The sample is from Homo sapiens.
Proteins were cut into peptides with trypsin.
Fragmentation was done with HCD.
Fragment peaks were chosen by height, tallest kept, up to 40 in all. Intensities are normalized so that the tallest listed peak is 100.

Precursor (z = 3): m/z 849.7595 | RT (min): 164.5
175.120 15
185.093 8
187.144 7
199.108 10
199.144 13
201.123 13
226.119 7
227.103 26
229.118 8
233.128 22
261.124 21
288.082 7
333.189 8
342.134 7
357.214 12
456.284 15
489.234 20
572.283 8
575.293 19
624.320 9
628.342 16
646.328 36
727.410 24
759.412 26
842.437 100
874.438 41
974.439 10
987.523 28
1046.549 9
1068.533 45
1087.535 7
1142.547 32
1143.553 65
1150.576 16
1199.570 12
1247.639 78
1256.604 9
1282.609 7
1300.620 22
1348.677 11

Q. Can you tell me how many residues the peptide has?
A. The peptide has 23 residues.

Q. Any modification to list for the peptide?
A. No, none to report.

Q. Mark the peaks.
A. y1 = 175.120; int(TP) = 199.108; int(VV) = 199.144; int(TV) = 201.123; int(PE) = 227.103; int(LD) = 229.118; int(PY-CO) = 233.128; int(PY) = 261.124; y3 = 333.189; int(PYLD) = 489.234; y5 = 575.293; y11++ = 624.320; b6 = 628.342; y6 = 646.328; b7 = 727.410; y7 = 759.412; b8 = 842.437; y8 = 874.438; y9 = 987.523; b10 = 1068.533; y10 = 1150.576; b11 = 1199.570; y11 = 1247.639; b12-H2O = 1282.609; b12 = 1300.620; y12 = 1348.677

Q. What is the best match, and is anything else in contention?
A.
1. RAAETVVDPEMTPYLDIANQTGR (confidence 99%)

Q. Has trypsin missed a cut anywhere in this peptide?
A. Missed sites: 1, after R1.

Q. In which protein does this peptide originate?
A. NEDD8 ultimate buster 1 (NUB1, Q9Y5A7), residues 199 to 221.